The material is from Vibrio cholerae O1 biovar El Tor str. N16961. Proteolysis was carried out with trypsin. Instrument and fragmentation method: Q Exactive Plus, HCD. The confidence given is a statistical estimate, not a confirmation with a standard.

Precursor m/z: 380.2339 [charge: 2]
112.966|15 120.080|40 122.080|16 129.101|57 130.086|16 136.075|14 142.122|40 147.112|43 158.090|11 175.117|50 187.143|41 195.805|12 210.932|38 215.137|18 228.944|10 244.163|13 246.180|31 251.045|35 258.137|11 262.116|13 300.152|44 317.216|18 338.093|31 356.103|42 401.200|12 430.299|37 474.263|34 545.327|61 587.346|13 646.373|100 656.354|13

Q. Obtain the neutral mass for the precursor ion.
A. The m/z less the proton mass (1.00728), all multiplied by 2, is 758.453 Da.

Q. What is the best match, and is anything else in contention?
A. LTDIAVK
Assignment confidence: 99%
Alternative assignments: none in contention

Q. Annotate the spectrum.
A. y6 = 646.373 | y5 = 545.327 | y1-H2O = 129.101 | internal DIA = 300.152 | y1 = 147.112 | a2 = 187.143 | y4 = 430.299 | y2 = 246.180 | y3 = 317.216 | b2 = 215.137 | y1-NH3 = 130.086 | internal TDIA = 401.200

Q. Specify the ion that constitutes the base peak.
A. m/z: 646.373 | Ion: y6 | Description: the last 6 residues (TDIAVK), charge 1+

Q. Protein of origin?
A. Periplasmic linker protein, putative (VC_1756, Q9KR86), residues 80 to 86.

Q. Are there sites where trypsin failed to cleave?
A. Missed cleavages: none.